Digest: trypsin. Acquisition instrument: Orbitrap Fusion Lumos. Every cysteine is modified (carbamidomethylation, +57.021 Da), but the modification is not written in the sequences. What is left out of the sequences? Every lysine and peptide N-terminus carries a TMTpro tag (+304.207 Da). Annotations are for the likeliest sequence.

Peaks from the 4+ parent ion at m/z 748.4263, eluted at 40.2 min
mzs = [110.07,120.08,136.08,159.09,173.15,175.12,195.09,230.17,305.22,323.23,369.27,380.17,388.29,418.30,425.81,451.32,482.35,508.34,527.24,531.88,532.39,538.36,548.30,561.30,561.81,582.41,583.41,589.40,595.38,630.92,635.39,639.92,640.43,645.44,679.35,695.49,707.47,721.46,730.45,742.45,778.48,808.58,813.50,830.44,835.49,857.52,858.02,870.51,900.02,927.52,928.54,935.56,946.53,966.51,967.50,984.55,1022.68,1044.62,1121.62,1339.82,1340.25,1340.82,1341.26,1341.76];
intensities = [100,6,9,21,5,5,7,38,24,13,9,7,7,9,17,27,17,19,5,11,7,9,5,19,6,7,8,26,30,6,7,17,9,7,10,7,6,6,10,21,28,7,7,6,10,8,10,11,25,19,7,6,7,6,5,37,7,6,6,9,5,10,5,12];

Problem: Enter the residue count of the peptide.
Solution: 21 residues long.

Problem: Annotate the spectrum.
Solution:
- y1 +K, 451.32
- y2 +G, 508.34
- y3 +S, 595.38
- y4 +F, 742.45
- y6 +GA, 870.51
- y7 +G, 927.52
- y8 +G, 984.55
- y9 +H, 1121.62
- y9²⁺, 561.30
- b1²⁺ +K, 369.27
- b2²⁺ +I, 425.81
- b3²⁺ +I, 482.35
- b4²⁺ +V, 531.88
- b5²⁺ +D, 589.40
- b6²⁺ +T, 639.92
- b7²⁺ +Y, 721.46
- b9²⁺ +GG, 778.48
- b11²⁺ +WG, 900.02
- b12²⁺ +A, 935.56
- b6-H2O²⁺, 630.92
- int HG, 195.09
- immonium H, 110.07
- immonium F, 120.08
- immonium Y, 136.08
- immonium W, 159.09
- intact tag, 305.22

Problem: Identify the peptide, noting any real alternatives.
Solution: KIIVDTYGGWGAHGGGAFSGK (confidence 99%)

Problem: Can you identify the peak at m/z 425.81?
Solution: m/z 425.81 is identified as b2²⁺, representing the first 2 residues (KI), charge 2+.

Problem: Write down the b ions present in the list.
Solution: b1, b2, b3, b4, b5, b6, b7, b9, b11 and b12.